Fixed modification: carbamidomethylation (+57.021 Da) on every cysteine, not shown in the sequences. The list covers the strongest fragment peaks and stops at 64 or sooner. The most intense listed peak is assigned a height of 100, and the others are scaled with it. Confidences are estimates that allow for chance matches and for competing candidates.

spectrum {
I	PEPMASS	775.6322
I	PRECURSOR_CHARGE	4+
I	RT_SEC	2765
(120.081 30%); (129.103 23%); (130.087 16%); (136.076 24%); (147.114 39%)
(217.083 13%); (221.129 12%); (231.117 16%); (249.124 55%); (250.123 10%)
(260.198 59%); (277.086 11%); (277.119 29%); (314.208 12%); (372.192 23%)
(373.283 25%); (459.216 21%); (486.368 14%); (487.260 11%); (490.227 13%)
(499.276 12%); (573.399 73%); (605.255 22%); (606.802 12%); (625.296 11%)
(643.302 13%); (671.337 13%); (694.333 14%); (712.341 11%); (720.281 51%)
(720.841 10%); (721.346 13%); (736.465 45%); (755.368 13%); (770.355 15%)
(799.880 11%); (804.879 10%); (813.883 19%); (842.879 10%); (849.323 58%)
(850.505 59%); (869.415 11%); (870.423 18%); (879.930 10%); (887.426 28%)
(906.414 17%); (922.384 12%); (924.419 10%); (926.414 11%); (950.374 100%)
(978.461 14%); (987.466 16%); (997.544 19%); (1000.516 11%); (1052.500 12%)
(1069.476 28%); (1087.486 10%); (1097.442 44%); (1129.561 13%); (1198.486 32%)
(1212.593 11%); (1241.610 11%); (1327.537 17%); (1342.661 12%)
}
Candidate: EFIANHPDYKQDSVITDEM(ox)NYSLILK
Assignment confidence: 0.99
Calculated mass: 3098.4907 Da
Share of listed intensity explained: 55%
Cleavages seen: 15 of 25
Protein's organism: Homo sapiens
Residues the ladder does not order: E1-F2, I3-H6, P7-D8, K10-I15
Annotated peaks: 120.081 immonium F, 129.103 y1-H2O, 130.087 y1-NH3, 136.076 immonium Y, 147.114 y1, 217.083 internal TD, 249.124 a2, 260.198 y2, 277.086 internal EM(ox), 277.119 b2, 314.208 internal VIT, 372.192 b3-H2O, 373.283 y3, 486.368 y4, 499.276 y8^2+, 573.399 y5, 694.333 b6-H2O, 712.341 b6, 720.841 b12-H2O^2+, 721.346 b12-H2O^2+ isotope, 736.465 y6, 813.883 b14-H2O^2+, 850.505 y7, 870.423 b15-H2O^2+, 906.414 b8-H2O, 924.419 b8, 978.461 b17-H2O^2+, 987.466 b17^2+, 997.544 y8, 1069.476 b9-H2O, 1087.486 b9, 1241.610 y10, 1342.661 y11

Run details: Sample species: Homo sapiens. Digestion: trypsin. The data were collected using HCD fragmentation.